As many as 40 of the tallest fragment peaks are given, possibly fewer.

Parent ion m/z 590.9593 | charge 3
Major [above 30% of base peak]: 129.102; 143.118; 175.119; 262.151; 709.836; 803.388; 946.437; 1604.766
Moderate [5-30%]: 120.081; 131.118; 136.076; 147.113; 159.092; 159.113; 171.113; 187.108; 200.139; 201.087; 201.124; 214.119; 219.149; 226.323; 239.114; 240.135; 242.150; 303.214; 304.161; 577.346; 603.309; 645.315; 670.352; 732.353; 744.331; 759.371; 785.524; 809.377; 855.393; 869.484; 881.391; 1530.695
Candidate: DKRNPDELAEALDER [good]
Modified residues: none
Theoretical neutral mass: 1769.8544 Da
Precursor mass error: +0.9 ppm
Bond coverage: 6 of 14
Species: Rattus norvegicus
What each peak is: 175.119 (y1), 304.161 (y2), 603.309 (y5), 732.353 (y6), 803.388 (y7), 855.393 (b7)

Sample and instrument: Sample organism: Rattus norvegicus. Conditions of this sample: strain: Brown Norway; material: visual cortex; treatment: orchiectomy. Peptides were generated by digestion with trypsin. Data acquired on Orbitrap Exploris 480.